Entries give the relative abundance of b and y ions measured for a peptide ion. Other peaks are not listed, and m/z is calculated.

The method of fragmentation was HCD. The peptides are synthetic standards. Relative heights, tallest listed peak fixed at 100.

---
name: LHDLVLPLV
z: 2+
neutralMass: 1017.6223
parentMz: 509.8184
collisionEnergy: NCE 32
mass_to_charge: [118.09, 231.17, 251.15, 328.22, 346.21, 366.18, 394.74, 441.31, 479.26, 578.33, 691.41, 788.47, 901.55]
rel: [11, 7, 7, 26, 3, 13, 6, 1, 18, 53, 100, 5, 5]
label: ["y1+", "y2+", "b2+", "y3+", "b6++", "b3+", "b7++", "y4+", "b4+", "b5+", "b6+", "b7+", "b8+"]

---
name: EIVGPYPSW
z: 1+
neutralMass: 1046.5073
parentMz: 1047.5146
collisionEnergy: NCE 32
mass_to_charge: [205.10, 243.13, 292.13, 342.20, 389.18, 399.22, 552.25, 649.30, 659.34, 706.32, 805.39]
rel: [6, 7, 21, 1, 100, 3, 8, 5, 2, 6, 2]
label: ["y1+", "b2+", "y2+", "b3+", "y3+", "b4+", "y4+", "y5+", "b6+", "y6+", "y7+"]

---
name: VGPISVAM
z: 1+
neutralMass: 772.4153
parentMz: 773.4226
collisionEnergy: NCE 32
mass_to_charge: [150.06, 221.10, 254.15, 367.23, 407.20, 454.27, 553.33, 617.33, 624.37]
rel: [6, 55, 100, 62, 10, 75, 36, 42, 18]
label: ["y1+", "y2+", "b3+", "b4+", "y4+", "b5+", "b6+", "y6+", "b7+"]

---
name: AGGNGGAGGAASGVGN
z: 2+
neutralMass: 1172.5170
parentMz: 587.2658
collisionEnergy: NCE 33
mass_to_charge: [129.07, 133.06, 190.08, 289.15, 300.13, 346.17, 433.20, 504.24, 670.29, 689.32, 741.33, 828.36, 885.38, 984.45]
rel: [4, 86, 100, 7, 8, 9, 11, 7, 14, 5, 9, 4, 19, 6]
label: ["b2+", "y1+", "y2+", "y3+", "b4+", "y4+", "y5+", "y6+", "b10+", "y9+", "b11+", "b12+", "b13+", "b14+"]

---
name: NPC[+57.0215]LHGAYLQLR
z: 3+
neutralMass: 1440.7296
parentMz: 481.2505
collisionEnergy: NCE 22
mass_to_charge: [175.12, 212.10, 265.18, 288.20, 311.64, 340.15, 346.71, 375.67, 416.26, 457.20, 479.27, 529.35, 535.81, 615.82, 664.35, 692.41, 750.34, 763.45, 820.47, 913.40]
rel: [5, 5, 14, 16, 5, 5, 11, 11, 51, 8, 11, 35, 19, 54, 100, 27, 3, 3, 11, 3]
label: ["y1+", "b2+", "y4++", "y2+", "b5++", "b6++", "y5++", "b7++", "y3+", "b8++", "y8++", "y4+", "y9++", "y10++", "y11++", "y5+", "b7+", "y6+", "y7+", "b8+"]

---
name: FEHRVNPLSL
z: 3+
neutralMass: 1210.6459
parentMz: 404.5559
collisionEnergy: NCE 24
mass_to_charge: [132.10, 219.13, 277.12, 392.20, 414.18, 440.72, 497.27, 540.78, 570.28, 669.35, 783.39, 993.53]
rel: [51, 38, 6, 85, 2, 100, 51, 94, 2, 3, 46, 1]
label: ["y1+", "y2+", "b2+", "b6++", "b3+", "b7++", "b8++", "b9++", "b4+", "b5+", "b6+", "b8+"]

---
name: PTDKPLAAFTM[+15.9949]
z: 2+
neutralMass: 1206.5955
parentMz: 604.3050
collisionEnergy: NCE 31
mass_to_charge: [166.05, 199.11, 267.10, 314.13, 397.72, 414.17, 442.23, 471.26, 485.21, 521.78, 539.28, 556.24, 652.37, 723.40, 766.38, 794.44, 894.48, 941.51, 1009.50, 1042.56, 1110.55]
rel: [100, 9, 97, 11, 3, 19, 24, 7, 6, 6, 3, 3, 9, 17, 5, 24, 6, 30, 5, 12, 7]
label: ["y1+", "b2+", "y2+", "b3+", "b8++", "y3+", "b4+", "b9++", "y4+", "b10++", "b5+", "y5+", "b6+", "b7+", "y7+", "b8+", "y8+", "b9+", "y9+", "b10+", "y10+"]